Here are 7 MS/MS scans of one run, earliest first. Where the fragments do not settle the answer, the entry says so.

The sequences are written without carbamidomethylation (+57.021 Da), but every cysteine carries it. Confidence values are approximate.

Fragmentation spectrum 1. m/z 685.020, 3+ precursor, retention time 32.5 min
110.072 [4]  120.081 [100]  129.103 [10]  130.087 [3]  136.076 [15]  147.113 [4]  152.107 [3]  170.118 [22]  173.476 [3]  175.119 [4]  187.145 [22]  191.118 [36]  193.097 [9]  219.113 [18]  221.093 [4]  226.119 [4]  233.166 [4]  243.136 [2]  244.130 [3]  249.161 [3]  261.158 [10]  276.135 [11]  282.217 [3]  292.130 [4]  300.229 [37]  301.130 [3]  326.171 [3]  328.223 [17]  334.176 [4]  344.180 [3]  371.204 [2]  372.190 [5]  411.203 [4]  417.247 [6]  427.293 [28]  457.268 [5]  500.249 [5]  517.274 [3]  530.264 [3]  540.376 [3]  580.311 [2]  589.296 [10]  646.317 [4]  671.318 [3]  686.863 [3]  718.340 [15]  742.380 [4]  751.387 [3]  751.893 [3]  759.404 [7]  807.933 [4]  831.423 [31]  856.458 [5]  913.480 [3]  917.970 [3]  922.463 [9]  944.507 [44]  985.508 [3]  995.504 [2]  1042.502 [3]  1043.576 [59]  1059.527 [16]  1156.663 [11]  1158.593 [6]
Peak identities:
m/z 147.113: y(1)+ +K
m/z 261.158: y(2)+ +N
m/z 517.274: y(4)+ +QQ
m/z 646.317: y(5)+ +E
m/z 759.404: y(6)+ +L
m/z 922.463: y(7)+ +Y
m/z 1059.527: y(8)+ +H
m/z 530.264: y(8)++
m/z 1158.593: y(9)+ +V
m/z 686.863: y(10)++ +K[hydroxyisobutyryl]
m/z 751.387: y(11)++ +E
m/z 807.933: y(12)++ +I
m/z 917.970: y(14)++ +GY
m/z 219.113: b(2)+ +FA
m/z 276.135: b(3)+ +G
m/z 129.103: y(1)-H2O+
m/z 130.087: y(1)-NH3+
m/z 244.130: y(2)-NH3+
m/z 371.204: y(3)-H2O+
m/z 372.190: y(3)-NH3+
m/z 500.249: y(4)-NH3+
m/z 742.380: y(6)-NH3+
m/z 1042.502: y(8)-NH3+
m/z 191.118: a(2)+
m/z 193.097: internal GY-CO
m/z 221.093: internal GY
m/z 243.136: internal IE
m/z 292.130: internal AGY
m/z 301.130: internal HY
m/z 326.171: internal EK[hydroxyisobutyryl]-H2O
m/z 334.176: internal GYI
m/z 344.180: internal EK[hydroxyisobutyryl]
m/z 457.268: internal IEK[hydroxyisobutyryl]
m/z 580.311: internal EK[hydroxyisobutyryl]VH
m/z 110.072: H immonium
m/z 120.081: F immonium
m/z 136.076: Y immonium
m/z 751.893: y(11)++ M+1
Putative peptide: FAGYIEK[hydroxyisobutyryl]VHYLEQQNK, fairly confident, 90%
Share of listed intensity explained: 49%
Order taken from the database: F1-A2

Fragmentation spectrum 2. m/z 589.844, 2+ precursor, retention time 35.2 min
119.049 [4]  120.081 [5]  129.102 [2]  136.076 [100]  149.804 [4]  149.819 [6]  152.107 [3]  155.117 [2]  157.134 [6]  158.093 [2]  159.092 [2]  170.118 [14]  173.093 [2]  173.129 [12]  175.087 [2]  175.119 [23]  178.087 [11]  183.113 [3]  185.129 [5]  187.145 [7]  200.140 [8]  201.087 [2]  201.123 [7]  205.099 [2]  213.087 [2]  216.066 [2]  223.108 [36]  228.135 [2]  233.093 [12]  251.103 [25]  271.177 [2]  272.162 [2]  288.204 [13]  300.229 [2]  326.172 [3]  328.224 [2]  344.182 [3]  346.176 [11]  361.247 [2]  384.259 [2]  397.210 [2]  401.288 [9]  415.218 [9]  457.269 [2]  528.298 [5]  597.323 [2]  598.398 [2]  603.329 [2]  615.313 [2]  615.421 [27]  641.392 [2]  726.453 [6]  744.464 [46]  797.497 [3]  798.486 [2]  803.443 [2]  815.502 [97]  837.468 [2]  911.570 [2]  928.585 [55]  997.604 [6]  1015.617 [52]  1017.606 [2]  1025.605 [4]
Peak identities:
m/z 175.119: y(1)+ +R
m/z 288.204: y(2)+ +L
m/z 401.288: y(3)+ +I
m/z 615.421: y(4)+ +K[hydroxyisobutyryl]
m/z 744.464: y(5)+ +E
m/z 815.502: y(6)+ +A
m/z 928.585: y(7)+ +L
m/z 1015.617: y(8)+ +S
m/z 251.103: b(2)+ +YS
m/z 158.093: y(1)-NH3+
m/z 271.177: y(2)-NH3+
m/z 384.259: y(3)-NH3+
m/z 598.398: y(4)-NH3+
m/z 726.453: y(5)-H2O+
m/z 797.497: y(6)-H2O+
m/z 997.604: y(8)-H2O+
m/z 233.093: b(2)-H2O+
m/z 346.176: b(3)-H2O+
m/z 223.108: a(2)+
m/z 157.134: internal LA-CO
m/z 173.093: internal AE-CO
m/z 173.129: internal SL-CO
m/z 183.113: internal SL-H2O
m/z 185.129: internal LA
m/z 201.087: internal AE
m/z 201.123: internal SL
m/z 272.162: internal SLA
m/z 300.229: internal K[hydroxyisobutyryl]I-CO
m/z 326.172: internal EK[hydroxyisobutyryl]-H2O
m/z 328.224: internal K[hydroxyisobutyryl]I
m/z 344.182: internal EK[hydroxyisobutyryl]
m/z 397.210: internal AEK[hydroxyisobutyryl]-H2O
m/z 415.218: internal AEK[hydroxyisobutyryl]
m/z 457.269: internal EK[hydroxyisobutyryl]I
m/z 136.076: Y immonium
Putative peptide: YSLAEK[hydroxyisobutyryl]ILR, fairly confident, 90%
Share of listed intensity explained: 85%
Order taken from the database: none

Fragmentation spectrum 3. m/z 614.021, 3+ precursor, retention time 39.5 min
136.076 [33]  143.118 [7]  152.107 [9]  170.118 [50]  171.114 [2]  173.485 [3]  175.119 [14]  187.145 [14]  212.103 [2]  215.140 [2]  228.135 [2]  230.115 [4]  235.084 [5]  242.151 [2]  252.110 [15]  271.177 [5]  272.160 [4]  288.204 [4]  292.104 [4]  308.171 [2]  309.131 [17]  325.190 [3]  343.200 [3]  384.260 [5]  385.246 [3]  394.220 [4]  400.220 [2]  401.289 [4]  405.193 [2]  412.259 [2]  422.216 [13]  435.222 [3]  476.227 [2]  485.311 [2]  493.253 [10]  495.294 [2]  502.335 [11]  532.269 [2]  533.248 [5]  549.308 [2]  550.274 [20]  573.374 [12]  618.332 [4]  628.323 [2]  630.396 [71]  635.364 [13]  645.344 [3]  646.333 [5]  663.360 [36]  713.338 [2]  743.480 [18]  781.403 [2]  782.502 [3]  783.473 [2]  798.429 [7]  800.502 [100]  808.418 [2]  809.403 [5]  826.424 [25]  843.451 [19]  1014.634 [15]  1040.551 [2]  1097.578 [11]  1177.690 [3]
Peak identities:
m/z 175.119: y(1)+ +R
m/z 288.204: y(2)+ +L
m/z 401.289: y(3)+ +L
m/z 502.335: y(4)+ +T
m/z 573.374: y(5)+ +A
m/z 630.396: y(6)+ +G
m/z 743.480: y(7)+ +L
m/z 800.502: y(8)+ +G
m/z 1014.634: y(9)+ +K[hydroxyisobutyryl]
m/z 1177.690: y(10)+ +Y
m/z 252.110: b(2)+ +NH
m/z 309.131: b(3)+ +G
m/z 422.216: b(4)+ +I
m/z 493.253: b(5)+ +A
m/z 550.274: b(6)+ +G
m/z 663.360: b(7)+ +L
m/z 826.424: b(8)+ +Y
m/z 1040.551: b(9)+ +K[hydroxyisobutyryl]
m/z 1097.578: b(10)+ +G
m/z 271.177: y(2)-NH3+
m/z 384.260: y(3)-NH3+
m/z 485.311: y(4)-NH3+
m/z 783.473: y(8)-NH3+
m/z 235.084: b(2)-NH3+
m/z 292.104: b(3)-NH3+
m/z 405.193: b(4)-NH3+
m/z 476.227: b(5)-NH3+
m/z 532.269: b(6)-H2O+
m/z 533.248: b(6)-NH3+
m/z 645.344: b(7)-H2O+
m/z 646.333: b(7)-NH3+
m/z 808.418: b(8)-H2O+
m/z 809.403: b(8)-NH3+
m/z 394.220: a(4)+
m/z 635.364: a(7)+
m/z 798.429: a(8)+
m/z 143.118: internal GI-CO
m/z 171.114: internal GI
m/z 187.145: internal TL-CO
m/z 212.103: internal GAT-H2O
m/z 215.140: internal TL
m/z 228.135: internal GLG
m/z 230.115: internal GAT
m/z 242.151: internal GIA
m/z 272.160: internal K[hydroxyisobutyryl]G
m/z 308.171: internal HGI
m/z 343.200: internal LGAT
m/z 385.246: internal K[hydroxyisobutyryl]GL
m/z 435.222: internal YK[hydroxyisobutyryl]G
m/z 136.076: Y immonium
Putative peptide: NHGIAGLYK[hydroxyisobutyryl]GLGATLLR, fairly confident, 90%
Share of listed intensity explained: 84%
Order taken from the database: N1-H2

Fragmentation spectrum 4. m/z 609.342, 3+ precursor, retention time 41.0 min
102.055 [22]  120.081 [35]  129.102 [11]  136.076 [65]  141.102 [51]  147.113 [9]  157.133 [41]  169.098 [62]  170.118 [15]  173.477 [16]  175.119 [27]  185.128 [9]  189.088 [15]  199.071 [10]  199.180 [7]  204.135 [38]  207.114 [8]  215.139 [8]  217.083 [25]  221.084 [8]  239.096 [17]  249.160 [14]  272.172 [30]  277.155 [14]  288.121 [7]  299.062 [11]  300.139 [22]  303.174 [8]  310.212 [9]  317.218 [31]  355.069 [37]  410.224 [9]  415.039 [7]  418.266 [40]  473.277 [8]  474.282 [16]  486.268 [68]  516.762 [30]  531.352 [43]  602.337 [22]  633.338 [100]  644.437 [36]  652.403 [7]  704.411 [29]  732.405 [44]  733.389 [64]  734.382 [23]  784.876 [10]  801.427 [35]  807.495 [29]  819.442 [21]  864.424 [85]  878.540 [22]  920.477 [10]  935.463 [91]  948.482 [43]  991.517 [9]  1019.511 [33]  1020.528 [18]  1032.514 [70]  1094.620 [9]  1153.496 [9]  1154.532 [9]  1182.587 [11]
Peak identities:
m/z 147.113: y(1)+ +K
m/z 204.135: y(2)+ +G
m/z 317.218: y(3)+ +L
m/z 418.266: y(4)+ +T
m/z 531.352: y(5)+ +L
m/z 644.437: y(6)+ +L
m/z 807.495: y(7)+ +Y
m/z 878.540: y(8)+ +A
m/z 1094.620: y(10)+ +SE
m/z 486.268: b(3)+ +RK[hydroxyisobutyryl]D
m/z 633.338: b(4)+ +F
m/z 732.405: b(5)+ +V
m/z 819.442: b(6)+ +S
m/z 410.224: b(6)++
m/z 948.482: b(7)+ +E
m/z 1019.511: b(8)+ +A
m/z 1182.587: b(9)+ +Y
m/z 129.102: y(1)-H2O+
m/z 801.427: b(6)-H2O+
m/z 704.411: a(5)+
m/z 189.088: internal SE-CO
m/z 199.071: internal SE-H2O
m/z 215.139: internal LT
m/z 217.083: internal SE
m/z 249.160: internal YL-CO
m/z 277.155: internal YL
m/z 288.121: internal SEA
m/z 102.055: E immonium
m/z 120.081: F immonium
m/z 136.076: Y immonium
Putative peptide: RK[hydroxyisobutyryl]DFVSEAYLLTLGK, leaning, 75%; else RK[hydroxyisobutyryl]DFVSEAYLITLGK, doubtful, 15%
The sequence fits with Ile and with Leu.

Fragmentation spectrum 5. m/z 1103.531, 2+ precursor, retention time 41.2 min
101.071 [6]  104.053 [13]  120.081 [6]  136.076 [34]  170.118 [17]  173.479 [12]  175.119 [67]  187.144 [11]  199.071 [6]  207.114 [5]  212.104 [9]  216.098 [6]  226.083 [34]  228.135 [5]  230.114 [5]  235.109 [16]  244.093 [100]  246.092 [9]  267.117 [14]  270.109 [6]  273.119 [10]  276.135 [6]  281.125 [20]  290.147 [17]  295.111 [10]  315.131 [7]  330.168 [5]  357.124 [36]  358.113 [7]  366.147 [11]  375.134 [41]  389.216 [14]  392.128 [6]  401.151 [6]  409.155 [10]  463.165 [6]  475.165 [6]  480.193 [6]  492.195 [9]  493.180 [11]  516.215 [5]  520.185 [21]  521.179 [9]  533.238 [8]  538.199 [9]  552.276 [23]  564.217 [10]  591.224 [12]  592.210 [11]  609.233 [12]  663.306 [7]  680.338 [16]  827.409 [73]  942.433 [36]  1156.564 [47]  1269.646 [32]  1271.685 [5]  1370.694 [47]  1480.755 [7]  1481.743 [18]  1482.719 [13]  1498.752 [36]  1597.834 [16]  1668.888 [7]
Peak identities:
m/z 175.119: y(1)+ +R
m/z 290.147: y(2)+ +D
m/z 389.216: y(3)+ +V
m/z 552.276: y(4)+ +Y
m/z 680.338: y(5)+ +Q
m/z 827.409: y(6)+ +F
m/z 942.433: y(7)+ +D
m/z 1156.564: y(8)+ +K[hydroxyisobutyryl]
m/z 1269.646: y(9)+ +L
m/z 1370.694: y(10)+ +T
m/z 1498.752: y(11)+ +Q
m/z 1597.834: y(12)+ +V
m/z 244.093: b(2)+ +EN
m/z 375.134: b(3)+ +M
m/z 538.199: b(4)+ +Y
m/z 609.233: b(5)+ +A
m/z 273.119: y(2)-NH3+
m/z 663.306: y(5)-NH3+
m/z 1480.755: y(11)-H2O+
m/z 1481.743: y(11)-NH3+
m/z 226.083: b(2)-H2O+
m/z 357.124: b(3)-H2O+
m/z 358.113: b(3)-NH3+
m/z 520.185: b(4)-H2O+
m/z 521.179: b(4)-NH3+
m/z 591.224: b(5)-H2O+
m/z 592.210: b(5)-NH3+
m/z 216.098: a(2)+
m/z 207.114: internal YA-CO
m/z 212.104: internal QT-H2O
m/z 228.135: internal VQ
m/z 230.114: internal QT
m/z 235.109: internal YA
m/z 246.092: internal NM
m/z 267.117: internal MY-CO
m/z 276.135: internal FQ
m/z 295.111: internal MY
m/z 330.168: internal K[hydroxyisobutyryl]D
m/z 366.147: internal MYA
m/z 409.155: internal NMY
m/z 480.193: internal NMYA
m/z 101.071: Q immonium
m/z 104.053: M immonium
m/z 120.081: F immonium
m/z 136.076: Y immonium
Putative peptide: ENMYAVQTLK[hydroxyisobutyryl]DFQYVDR, fairly confident, 90%
Share of listed intensity explained: 85%
Order taken from the database: E1-N2

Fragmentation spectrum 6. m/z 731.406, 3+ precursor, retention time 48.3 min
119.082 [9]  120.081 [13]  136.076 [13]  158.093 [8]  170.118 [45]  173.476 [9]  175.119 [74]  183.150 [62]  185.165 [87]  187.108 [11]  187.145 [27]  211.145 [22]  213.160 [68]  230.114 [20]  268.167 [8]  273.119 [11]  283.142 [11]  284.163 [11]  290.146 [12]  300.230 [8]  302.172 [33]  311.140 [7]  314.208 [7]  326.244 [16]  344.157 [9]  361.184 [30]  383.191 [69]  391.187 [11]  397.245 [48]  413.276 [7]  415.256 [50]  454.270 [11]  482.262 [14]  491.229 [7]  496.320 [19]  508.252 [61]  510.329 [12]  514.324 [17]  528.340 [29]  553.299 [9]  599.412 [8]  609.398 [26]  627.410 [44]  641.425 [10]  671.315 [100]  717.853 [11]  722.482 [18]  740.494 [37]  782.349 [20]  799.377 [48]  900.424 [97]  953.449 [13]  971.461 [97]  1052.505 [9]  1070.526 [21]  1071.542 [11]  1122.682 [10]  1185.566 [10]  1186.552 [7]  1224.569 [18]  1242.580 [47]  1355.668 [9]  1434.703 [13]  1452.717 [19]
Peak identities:
m/z 175.119: y(1)+ +R
m/z 290.146: y(2)+ +D
m/z 361.184: y(3)+ +A
m/z 508.252: y(4)+ +F
m/z 671.315: y(5)+ +Y
m/z 799.377: y(6)+ +Q
m/z 900.424: y(7)+ +T
m/z 971.461: y(8)+ +A
m/z 1070.526: y(9)+ +V
m/z 1185.566: y(10)+ +D
m/z 1242.580: y(11)+ +G
m/z 1355.668: y(12)+ +I
m/z 1452.717: y(13)+ +P
m/z 213.160: b(2)+ +VI
m/z 326.244: b(3)+ +L
m/z 413.276: b(4)+ +S
m/z 627.410: b(5)+ +K[hydroxyisobutyryl]
m/z 314.208: b(5)++
m/z 740.494: b(6)+ +L
m/z 1122.682: b(10)+
m/z 158.093: y(1)-NH3+
m/z 273.119: y(2)-NH3+
m/z 344.157: y(3)-NH3+
m/z 491.229: y(4)-NH3+
m/z 782.349: y(6)-NH3+
m/z 391.187: y(6)-H2O++
m/z 953.449: y(8)-H2O+
m/z 1224.569: y(11)-H2O+
m/z 1434.703: y(13)-H2O+
m/z 717.853: y(13)-H2O++
m/z 609.398: b(5)-H2O+
m/z 722.482: b(6)-H2O+
m/z 185.165: a(2)+
m/z 599.412: a(5)+
m/z 183.150: internal LP-CO
m/z 211.145: internal LP
m/z 230.114: internal TQ
m/z 268.167: internal PIG
m/z 284.163: internal SK[hydroxyisobutyryl]-H2O
m/z 302.172: internal SK[hydroxyisobutyryl]
m/z 311.140: internal YF
m/z 383.191: internal PIGD
m/z 397.245: internal LSK[hydroxyisobutyryl]-H2O
m/z 415.256: internal LSK[hydroxyisobutyryl]
m/z 482.262: internal PIGDV
m/z 528.340: internal ILSK[hydroxyisobutyryl]
m/z 553.299: internal PIGDVA
m/z 120.081: F immonium
m/z 136.076: Y immonium
Putative peptide: VILSK[hydroxyisobutyryl]LPIGDVATQYFADR, fairly confident, 90%
Share of listed intensity explained: 87%
Order taken from the database: V1-I2

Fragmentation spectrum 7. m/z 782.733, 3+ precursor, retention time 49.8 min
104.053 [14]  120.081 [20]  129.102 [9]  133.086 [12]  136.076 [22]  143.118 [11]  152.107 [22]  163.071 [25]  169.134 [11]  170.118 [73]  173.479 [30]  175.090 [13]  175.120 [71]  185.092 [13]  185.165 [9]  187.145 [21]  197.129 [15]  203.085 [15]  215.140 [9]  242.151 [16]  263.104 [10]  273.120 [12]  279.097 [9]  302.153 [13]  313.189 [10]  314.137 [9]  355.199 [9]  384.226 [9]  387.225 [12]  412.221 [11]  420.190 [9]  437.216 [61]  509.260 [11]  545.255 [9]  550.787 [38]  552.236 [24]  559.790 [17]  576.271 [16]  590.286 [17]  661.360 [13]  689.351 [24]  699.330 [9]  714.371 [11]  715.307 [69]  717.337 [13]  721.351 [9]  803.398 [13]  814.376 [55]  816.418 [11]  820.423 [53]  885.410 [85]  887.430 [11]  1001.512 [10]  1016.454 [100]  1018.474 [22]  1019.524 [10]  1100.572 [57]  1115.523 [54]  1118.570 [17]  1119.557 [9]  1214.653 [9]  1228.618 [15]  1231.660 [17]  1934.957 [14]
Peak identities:
m/z 175.120: y(1)+ +R
m/z 437.216: y(3)+ +FD
m/z 552.236: y(4)+ +D
m/z 715.307: y(5)+ +Y
m/z 814.376: y(6)+ +V
m/z 885.410: y(7)+ +A
m/z 1016.454: y(8)+ +M
m/z 1115.523: y(9)+ +V
m/z 1228.618: y(10)+ +L
m/z 197.129: b(2)+ +VP
m/z 576.271: b(5)+ +YSE
m/z 689.351: b(6)+ +L
m/z 803.398: b(8)+ +GG
m/z 1118.570: b(10)+ +K[hydroxyisobutyryl]T
m/z 559.790: b(10)++
m/z 1231.660: b(11)+ +L
m/z 273.120: y(2)-NH3+
m/z 420.190: y(3)-NH3+
m/z 820.423: y(14)-H2O++
m/z 1100.572: b(10)-H2O+
m/z 550.787: b(10)-H2O++
m/z 169.134: a(2)+
m/z 661.360: a(6)+
m/z 175.090: internal MA-CO
m/z 187.145: internal TL-CO
m/z 203.085: internal MA
m/z 215.140: internal TL
m/z 263.104: internal DF
m/z 279.097: internal YD
m/z 302.153: internal VMA
m/z 590.286: internal PYSEL
m/z 104.053: M immonium
m/z 120.081: F immonium
m/z 136.076: Y immonium
Putative peptide: VPYSELGGK[hydroxyisobutyryl]TLVMAVYDFDR, fairly confident, 90%
Share of listed intensity explained: 70%
Order taken from the database: V1-P2, Y3-E5, K9-T10, F18-D19

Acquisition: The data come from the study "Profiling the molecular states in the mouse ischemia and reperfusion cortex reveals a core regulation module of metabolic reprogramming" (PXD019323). Origin (species): Mus musculus. Brain tissue lysed in 8 M urea, reduced, alkylated, trypsin digested; lactylpeptides enriched with pan anti-lactyllysine antibody beads; nanoLC (EASY-nLC 1000, 15 cm C18) on Q Exactive Plus, DDA top 12. Protease: trypsin. Tandem mass spectra were obtained on Q Exactive Plus by means of HCD fragmentation.